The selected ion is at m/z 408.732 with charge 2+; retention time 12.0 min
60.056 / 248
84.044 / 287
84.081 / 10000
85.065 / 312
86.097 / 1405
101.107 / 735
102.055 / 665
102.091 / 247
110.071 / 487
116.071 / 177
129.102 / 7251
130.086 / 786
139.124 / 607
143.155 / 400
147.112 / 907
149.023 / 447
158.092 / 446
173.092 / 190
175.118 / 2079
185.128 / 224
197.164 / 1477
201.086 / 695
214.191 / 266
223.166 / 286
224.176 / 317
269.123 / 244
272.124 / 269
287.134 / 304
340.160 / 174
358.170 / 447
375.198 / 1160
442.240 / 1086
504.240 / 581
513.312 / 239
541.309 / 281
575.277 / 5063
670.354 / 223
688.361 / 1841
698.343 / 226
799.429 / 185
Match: KIAEAER
Confidence: secure
Modifications: none
Molecular formula: C34H61N11O12
Intensity explained: 60%
Bond coverage: 5 of 6
Precursor neutral mass: 815.449 Da
Order taken from the database: A5-E6
Fragment annotation:
84.044	Imm-E-H2O
84.081	Imm-K-NH3
86.097	Imm-L/I
101.107	a1
102.055	Imm-E
158.092	y1-NH3
175.118	y1
214.191	a2
224.176	b2-H2O
272.124	AEA internal
287.134	y2-NH3
358.170	y3-NH3
375.198	y3
504.240	y4
575.277	y5
670.354	y6-H2O
688.361	y6

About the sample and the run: The sample is from Schistosoma mansoni. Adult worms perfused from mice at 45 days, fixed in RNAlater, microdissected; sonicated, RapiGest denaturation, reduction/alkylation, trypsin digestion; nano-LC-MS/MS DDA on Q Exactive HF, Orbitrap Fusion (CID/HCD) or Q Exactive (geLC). Protein cleavage by trypsin.